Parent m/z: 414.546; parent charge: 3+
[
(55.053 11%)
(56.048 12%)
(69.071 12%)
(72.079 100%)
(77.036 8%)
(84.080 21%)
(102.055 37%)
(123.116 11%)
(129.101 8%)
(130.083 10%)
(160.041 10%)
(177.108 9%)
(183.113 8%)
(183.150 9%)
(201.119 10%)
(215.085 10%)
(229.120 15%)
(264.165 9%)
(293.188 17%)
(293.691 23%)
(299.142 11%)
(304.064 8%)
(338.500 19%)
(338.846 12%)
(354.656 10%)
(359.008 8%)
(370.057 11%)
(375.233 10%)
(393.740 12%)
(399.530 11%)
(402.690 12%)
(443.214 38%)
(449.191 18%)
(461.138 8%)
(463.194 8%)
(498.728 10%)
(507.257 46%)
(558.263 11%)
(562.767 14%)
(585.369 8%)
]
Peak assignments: none
Plausible peptides: no peptide assigned
Precursor neutral mass: 1240.616 Da

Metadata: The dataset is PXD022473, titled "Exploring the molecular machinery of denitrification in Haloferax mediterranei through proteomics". Species sampled: Haloferax mediterranei ATCC 33500. The study characterises the membrane proteome of the haloarchaeon Haloferax mediterranei grown anaerobically with nitrate (denitrifying conditions). Membranes were solubilised with Triton X-100 into micelles, which were enriched for denitrification enzymes by two anion-exchange chromatography steps, and the crude extract and eluates were analysed by LC-MS/MS. Protease used: trypsin. Peptides were fragmented with CID.